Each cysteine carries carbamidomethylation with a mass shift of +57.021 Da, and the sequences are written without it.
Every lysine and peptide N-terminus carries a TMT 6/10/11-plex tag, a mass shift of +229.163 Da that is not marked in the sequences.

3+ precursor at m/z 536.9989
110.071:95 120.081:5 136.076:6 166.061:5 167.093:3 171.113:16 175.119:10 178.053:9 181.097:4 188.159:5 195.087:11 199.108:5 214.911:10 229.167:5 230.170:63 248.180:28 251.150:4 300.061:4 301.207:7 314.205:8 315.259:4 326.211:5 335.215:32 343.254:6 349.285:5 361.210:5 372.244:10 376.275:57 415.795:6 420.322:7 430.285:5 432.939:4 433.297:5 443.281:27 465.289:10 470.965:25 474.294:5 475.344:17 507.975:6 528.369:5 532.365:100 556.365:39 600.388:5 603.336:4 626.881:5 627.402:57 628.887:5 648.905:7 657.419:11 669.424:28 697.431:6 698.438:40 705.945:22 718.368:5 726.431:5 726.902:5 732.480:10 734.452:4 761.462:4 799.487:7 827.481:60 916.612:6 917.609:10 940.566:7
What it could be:
#1 AAALAAEIHGVK 99%
PTMs: only the fixed ones
Formula: C67[13C]8H127N17[15N]2O19
Calculated mass: 1607.9765 Da
Explained intensity: 67%
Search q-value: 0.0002
Residues the ladder does not order: none
Ions assigned:
- imm(H), 110.071
- internal HG-CO, 167.093
- internal HG, 195.087
- whole tag, 230.170
- internal IH, 251.150
- b1, 301.207
- y4++, 335.215
- b2, 372.244
- y1, 376.275
- b3, 443.281
- y2, 475.344
- a4, 528.369
- y3, 532.365
- b4, 556.365
- b5, 627.402
- y4, 669.424
- b6, 698.438
- a7, 799.487
- b7, 827.481
- b8, 940.566

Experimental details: Proteins were digested with trypsin.